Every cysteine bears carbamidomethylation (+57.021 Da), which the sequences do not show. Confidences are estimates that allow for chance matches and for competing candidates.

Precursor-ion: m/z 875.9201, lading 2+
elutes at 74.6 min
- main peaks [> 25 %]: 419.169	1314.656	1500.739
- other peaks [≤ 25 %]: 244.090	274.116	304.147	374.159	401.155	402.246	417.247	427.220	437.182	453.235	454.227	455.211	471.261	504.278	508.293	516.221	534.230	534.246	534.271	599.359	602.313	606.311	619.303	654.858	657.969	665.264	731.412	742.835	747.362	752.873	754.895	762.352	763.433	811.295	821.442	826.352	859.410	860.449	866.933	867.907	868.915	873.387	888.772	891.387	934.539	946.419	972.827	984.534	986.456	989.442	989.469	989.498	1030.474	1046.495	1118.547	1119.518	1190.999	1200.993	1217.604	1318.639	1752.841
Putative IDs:
1) YSWPVEEIQDSIER (0.99)
Elemental formula: C78H115N19O27
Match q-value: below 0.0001
From protein: Anaerobic ribonucleoside-triphosphate reductase (Fjoh_4058, A5FCK4)
Location: 51-64
Measured neutral mass: 1749.826 Da
Matched peaks: y3 at 417.25 | y4 at 504.28 | y5 at 619.30 | y6 at 747.36 | y7 at 860.45 | y8 at 989.50 | y9 at 1118.55 | y10 at 1217.60 | y11 at 1314.66 | y12 at 1500.74 | b3 at 437.18 | b4 at 534.23 | b6 at 762.35 | b7 at 891.39 | b3-H2O at 419.17 | b4-H2O at 516.22 | b7-H2O at 873.39 | b8-H2O at 986.46 | internal PVEE at 455.21

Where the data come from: Species of origin: Flavobacterium johnsoniae. Conditions of this sample: medium: CYE medium. Peptides were generated by digestion with trypsin. Measurements were performed with timsTOF Pro as the instrument.